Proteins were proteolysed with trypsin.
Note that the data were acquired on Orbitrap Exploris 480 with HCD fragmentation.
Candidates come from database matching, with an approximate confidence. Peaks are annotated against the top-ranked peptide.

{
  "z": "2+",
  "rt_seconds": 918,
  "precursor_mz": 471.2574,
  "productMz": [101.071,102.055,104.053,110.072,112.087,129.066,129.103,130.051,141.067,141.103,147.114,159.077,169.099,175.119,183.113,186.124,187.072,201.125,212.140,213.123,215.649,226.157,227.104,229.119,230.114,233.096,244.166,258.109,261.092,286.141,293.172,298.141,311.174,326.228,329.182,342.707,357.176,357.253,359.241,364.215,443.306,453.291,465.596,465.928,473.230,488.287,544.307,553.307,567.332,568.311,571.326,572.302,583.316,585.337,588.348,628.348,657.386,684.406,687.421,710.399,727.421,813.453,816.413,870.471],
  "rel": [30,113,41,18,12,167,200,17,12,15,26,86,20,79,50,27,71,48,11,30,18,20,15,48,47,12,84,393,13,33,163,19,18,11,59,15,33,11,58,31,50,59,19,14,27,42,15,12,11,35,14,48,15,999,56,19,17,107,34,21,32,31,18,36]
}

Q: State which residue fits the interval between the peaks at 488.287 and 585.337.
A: Observed 97.050, residue mass 97.053, matched to proline (P).

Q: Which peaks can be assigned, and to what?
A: y(1) = 175.119; y(3) = 359.241; y(4) = 488.287; y(5) = 585.337; y(5)(2+) = 293.172; y(6) = 684.406; y(6)(2+) = 342.707; y(7) = 813.453; y(8) = 870.471; b(2) = 129.066; b(3) = 258.109; b(4) = 357.176; y(5)-H2O = 567.332; y(5)-NH3 = 568.311; a(2) = 101.071; a(3) = 230.114; a(4) = 329.182; GE-CO internal = 159.077; GE internal = 187.072; EV-CO internal = 201.125; PE internal = 227.104; EV internal = 229.119; GEV internal = 286.141; PEA internal = 298.141; immonium E = 102.055; immonium R-NH3 = 112.087

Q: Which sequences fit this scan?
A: {"AGEVPEAIR": "99%"}

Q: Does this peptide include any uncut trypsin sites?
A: Zero.

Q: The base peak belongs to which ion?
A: The peak at m/z 585.337 is assigned to y(5), which represents the last 5 residues (PEAIR), charge 1+.